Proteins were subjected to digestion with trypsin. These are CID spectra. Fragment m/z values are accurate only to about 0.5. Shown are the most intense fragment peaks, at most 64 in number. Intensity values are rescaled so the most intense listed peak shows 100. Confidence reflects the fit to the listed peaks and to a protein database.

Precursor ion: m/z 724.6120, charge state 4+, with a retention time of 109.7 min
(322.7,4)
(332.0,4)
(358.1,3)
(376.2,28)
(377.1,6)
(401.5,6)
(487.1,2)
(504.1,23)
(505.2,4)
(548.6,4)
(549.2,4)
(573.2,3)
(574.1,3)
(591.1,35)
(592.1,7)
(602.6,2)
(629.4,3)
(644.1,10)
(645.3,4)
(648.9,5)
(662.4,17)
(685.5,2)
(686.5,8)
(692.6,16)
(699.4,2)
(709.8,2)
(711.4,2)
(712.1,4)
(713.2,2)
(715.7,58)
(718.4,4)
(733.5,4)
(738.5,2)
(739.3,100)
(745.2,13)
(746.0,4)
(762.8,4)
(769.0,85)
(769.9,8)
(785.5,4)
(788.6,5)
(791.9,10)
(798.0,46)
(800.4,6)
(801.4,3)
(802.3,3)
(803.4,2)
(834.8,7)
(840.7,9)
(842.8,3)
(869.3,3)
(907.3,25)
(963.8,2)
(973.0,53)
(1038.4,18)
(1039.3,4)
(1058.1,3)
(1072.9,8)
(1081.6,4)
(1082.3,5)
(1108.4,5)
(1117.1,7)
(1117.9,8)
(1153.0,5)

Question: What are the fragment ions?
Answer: y1+ at 376.2, y2+ at 504.1, y3+ at 591.1, y4+ at 662.4, y5+ at 733.5, b4+ at 699.4, b11++ at 785.5, b12++ at 842.8, b13++ at 907.3, b14++ at 973.0, b15++ at 1038.4, b17++ at 1117.9, b18++ at 1153.0, y3-H2O+ at 573.2, y4-H2O+ at 644.1, b16-H2O++ at 1072.9, y1+ iso1 at 377.1, y2+ iso1 at 505.2, y3+ iso1 at 592.1

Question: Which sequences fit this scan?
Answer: [TMT6plex]-ILQDYVEHQVDDEMMSAASQK[TMT6plex]
Assignment confidence: 0.99